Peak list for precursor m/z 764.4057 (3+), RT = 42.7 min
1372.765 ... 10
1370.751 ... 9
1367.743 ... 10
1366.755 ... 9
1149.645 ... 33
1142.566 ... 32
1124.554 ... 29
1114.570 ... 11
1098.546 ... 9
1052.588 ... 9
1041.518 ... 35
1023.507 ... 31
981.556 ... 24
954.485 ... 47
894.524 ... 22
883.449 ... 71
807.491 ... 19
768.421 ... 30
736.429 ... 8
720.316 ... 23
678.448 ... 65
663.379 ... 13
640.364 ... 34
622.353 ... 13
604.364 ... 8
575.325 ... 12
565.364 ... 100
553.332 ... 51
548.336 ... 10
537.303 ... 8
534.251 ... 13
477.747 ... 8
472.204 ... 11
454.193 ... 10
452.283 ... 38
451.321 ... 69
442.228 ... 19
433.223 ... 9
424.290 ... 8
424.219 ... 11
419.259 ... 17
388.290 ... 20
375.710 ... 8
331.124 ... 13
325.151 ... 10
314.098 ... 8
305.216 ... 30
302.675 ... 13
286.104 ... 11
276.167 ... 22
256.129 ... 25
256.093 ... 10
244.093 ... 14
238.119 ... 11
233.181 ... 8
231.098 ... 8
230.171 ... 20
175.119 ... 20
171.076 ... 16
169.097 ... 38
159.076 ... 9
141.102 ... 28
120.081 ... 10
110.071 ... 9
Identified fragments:
451.321 y1 +K(tmtpro)
565.364 y2 +N
678.448 y3 +L
807.491 y4 +E
894.524 y5 +S
981.556 y6 +S
1052.588 y7 +A
1149.645 y8 +P
575.325 y8++
452.283 b1 +(tmtpro)-F
553.332 b2 +T
640.364 b3 +S
768.421 b4 +Q
883.449 b5 +D
954.485 b6 +A
1041.518 b7 +S
1142.566 b8 +T
548.336 y2-NH3
622.353 b3-H2O
1023.507 b7-H2O
1124.554 b8-H2O
424.290 a1
1114.570 a8
141.102 internal PA-CO
159.076 internal AS
169.097 internal PA
238.119 internal PAS-H2O
244.093 internal QD
256.129 internal PAS
331.124 internal SQD
472.204 internal PASSE
120.081 imm F
305.216 tag ion
Assignment: (tmtpro)-FTSQDASTPASSELNK(tmtpro)
Certainty: 0.99
Mods: a TMTpro tag on the N-terminus and a TMTpro tag on K16
Elemental formula: C86[13C]14H161N21[15N]4O35
Monoisotopic mass: 2290.1938 Da
Mass error: +0.6 ppm
Source protein: Claspin (CLSPN, Q9HAW4)
Protein positions: 948-963
Measured neutral mass: 2290.195 Da

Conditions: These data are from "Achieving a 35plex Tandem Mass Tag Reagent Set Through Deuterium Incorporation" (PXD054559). The biological material was derived from Homo sapiens. Conditions of this sample: material: cells. Proteolysis: trypsin. How were the ions fragmented? By HCD.